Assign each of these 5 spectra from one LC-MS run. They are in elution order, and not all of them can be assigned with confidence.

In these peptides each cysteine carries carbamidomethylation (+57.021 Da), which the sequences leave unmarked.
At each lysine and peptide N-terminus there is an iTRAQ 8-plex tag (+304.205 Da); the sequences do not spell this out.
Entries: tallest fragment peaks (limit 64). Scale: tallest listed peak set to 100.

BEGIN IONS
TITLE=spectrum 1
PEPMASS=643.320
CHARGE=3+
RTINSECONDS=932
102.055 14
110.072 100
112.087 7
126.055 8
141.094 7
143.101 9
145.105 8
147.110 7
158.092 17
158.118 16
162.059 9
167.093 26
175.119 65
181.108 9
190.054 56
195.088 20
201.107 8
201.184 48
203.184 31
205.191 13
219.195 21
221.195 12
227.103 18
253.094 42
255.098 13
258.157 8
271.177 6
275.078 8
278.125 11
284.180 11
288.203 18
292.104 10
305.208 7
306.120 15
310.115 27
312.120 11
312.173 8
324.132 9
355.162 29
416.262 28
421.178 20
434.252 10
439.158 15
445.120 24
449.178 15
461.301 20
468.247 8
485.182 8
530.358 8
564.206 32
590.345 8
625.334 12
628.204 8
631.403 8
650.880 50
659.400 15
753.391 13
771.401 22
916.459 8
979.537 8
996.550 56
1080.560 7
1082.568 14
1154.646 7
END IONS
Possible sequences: not identified

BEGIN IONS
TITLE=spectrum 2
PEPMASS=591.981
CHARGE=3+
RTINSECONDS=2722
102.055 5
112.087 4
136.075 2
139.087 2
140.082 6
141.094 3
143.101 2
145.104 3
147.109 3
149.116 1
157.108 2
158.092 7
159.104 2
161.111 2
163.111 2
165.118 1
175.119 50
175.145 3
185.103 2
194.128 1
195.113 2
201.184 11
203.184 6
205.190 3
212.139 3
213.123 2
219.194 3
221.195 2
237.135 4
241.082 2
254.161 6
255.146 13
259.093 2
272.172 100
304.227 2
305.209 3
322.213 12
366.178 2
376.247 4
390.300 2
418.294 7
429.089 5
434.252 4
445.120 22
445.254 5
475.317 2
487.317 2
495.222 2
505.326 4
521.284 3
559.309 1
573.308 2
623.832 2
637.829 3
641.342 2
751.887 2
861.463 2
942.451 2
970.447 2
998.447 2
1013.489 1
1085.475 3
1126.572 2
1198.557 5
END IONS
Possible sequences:
#1 LSPREEEELDPR, very likely
What each peak is:
Imm-E: 102.06
Imm-R-NH3: 112.09
y1-H2O: 157.11
y1-NH3: 158.09
y1: 175.12
internal-EE-H2O: 241.08
y2-H2O: 254.16
y2-NH3: 255.15
internal-EE: 259.09
y2: 272.17
whole tag: 305.21
a1: 390.30
b1: 418.29
b2-H2O: 487.32
b2: 505.33
b7++: 573.31
b8++: 637.83
b10++: 751.89
y8-H2O: 998.45

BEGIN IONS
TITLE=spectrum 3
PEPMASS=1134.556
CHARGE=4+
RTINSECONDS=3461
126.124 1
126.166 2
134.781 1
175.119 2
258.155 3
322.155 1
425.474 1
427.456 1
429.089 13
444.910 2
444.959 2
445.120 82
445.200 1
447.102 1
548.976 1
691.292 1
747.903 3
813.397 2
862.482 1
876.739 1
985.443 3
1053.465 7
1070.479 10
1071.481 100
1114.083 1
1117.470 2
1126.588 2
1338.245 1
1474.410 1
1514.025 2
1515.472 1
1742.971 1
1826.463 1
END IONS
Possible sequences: none found

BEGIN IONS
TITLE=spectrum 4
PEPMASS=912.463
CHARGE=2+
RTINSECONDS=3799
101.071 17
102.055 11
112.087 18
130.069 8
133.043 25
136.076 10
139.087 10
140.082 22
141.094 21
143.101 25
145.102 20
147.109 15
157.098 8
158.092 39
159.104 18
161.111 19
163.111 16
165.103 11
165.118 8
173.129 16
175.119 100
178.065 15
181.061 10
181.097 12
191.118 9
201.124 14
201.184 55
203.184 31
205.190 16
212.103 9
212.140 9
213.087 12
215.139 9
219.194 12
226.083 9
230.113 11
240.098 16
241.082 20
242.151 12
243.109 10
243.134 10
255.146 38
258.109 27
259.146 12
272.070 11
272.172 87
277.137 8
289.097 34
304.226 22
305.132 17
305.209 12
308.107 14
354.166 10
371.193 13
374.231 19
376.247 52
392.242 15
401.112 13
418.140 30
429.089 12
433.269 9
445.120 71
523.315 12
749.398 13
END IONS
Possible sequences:
#1 AFCQELLQEEPR, very likely
What each peak is:
Imm-Q: 101.07
Imm-E: 102.06
Imm-R-NH3: 112.09
Imm-C(cam): 133.04
y1-NH3: 158.09
y1: 175.12
y2-NH3: 255.15
y2: 272.17
whole tag: 305.21
internal-QEL: 371.19
b1: 376.25
internal-CQE: 418.14
b2: 523.32

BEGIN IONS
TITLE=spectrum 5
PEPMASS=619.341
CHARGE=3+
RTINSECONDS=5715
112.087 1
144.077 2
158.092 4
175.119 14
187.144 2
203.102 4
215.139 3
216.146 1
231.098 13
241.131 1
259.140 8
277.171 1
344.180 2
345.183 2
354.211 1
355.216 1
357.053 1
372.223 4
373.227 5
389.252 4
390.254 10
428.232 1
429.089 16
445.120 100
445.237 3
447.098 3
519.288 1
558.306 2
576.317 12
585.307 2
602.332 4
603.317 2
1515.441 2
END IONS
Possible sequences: not identified

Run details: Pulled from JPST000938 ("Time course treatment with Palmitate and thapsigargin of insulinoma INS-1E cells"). Origin (species): Rattus rattus. Conditions of this sample: material: INS-1E insulinoma cells; strain: INS-1E. The digestion used trypsin. Fragmentation: HCD; instrument: LTQ Orbitrap Velos.